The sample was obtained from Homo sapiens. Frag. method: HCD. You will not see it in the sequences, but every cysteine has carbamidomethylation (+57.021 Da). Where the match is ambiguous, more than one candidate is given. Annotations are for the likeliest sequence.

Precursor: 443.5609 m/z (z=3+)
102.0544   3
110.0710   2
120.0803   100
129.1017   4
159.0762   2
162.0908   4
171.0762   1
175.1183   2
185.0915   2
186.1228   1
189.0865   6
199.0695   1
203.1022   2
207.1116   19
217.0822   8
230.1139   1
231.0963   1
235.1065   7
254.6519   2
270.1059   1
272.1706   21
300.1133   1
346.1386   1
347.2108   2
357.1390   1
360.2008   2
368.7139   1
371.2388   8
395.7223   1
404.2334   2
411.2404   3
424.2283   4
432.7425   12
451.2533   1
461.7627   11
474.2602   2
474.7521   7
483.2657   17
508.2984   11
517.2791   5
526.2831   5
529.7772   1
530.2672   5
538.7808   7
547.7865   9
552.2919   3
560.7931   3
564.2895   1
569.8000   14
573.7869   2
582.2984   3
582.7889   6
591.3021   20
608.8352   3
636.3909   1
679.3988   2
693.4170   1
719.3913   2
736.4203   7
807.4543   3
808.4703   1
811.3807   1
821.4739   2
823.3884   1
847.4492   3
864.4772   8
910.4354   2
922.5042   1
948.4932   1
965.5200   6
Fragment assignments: [(175.1183, "y1 +R"), (272.1706, "y2 +P"), (371.2388, "y3 +V"), (186.1228, "y3^2"), (508.2984, "y4 +H"), (254.6519, "y4^2"), (636.3909, "y5 +K"), (693.4170, "y6 +G"), (347.2108, "y6^2"), (807.4543, "y7 +N"), (404.2334, "y7^2"), (864.4772, "y8 +G"), (432.7425, "y8^2"), (965.5200, "y9 +T"), (483.2657, "y9^2"), (547.7865, "y10^2 +E"), (591.3021, "y11^2 +S"), (235.1065, "b2 +FS"), (395.7223, "y7-NH3^2"), (847.4492, "y8-NH3"), (424.2283, "y8-NH3^2"), (948.4932, "y9-NH3"), (474.2602, "y9-H2O^2"), (474.7521, "y9-NH3^2"), (538.7808, "y10-H2O^2"), (582.2984, "y11-H2O^2"), (582.7889, "y11-NH3^2"), (346.1386, "b3-H2O"), (207.1116, "a2"), (159.0762, "int(TG)"), (189.0865, "int(SE-CO)"), (199.0695, "int(SE-H2O)"), (203.1022, "int(ET-CO)"), (217.0822, "int(SE)"), (231.0963, "int(ET)"), (102.0544, "imm. E"), (110.0710, "imm. H"), (120.0803, "imm. F")]
Proposed peptide: FSETGNGKHVPR
Confidence: 99%
Monoisotopic mass: 1327.6633 Da
Precursor error: -1.8 ppm
Bonds covered: 11 of 11
From protein: Tubulin alpha-8 chain (TUBA8, Q9NY65)
Residues: 53-64
Neutral mass: 1327.661 Da
Residues whose order the peaks leave open: none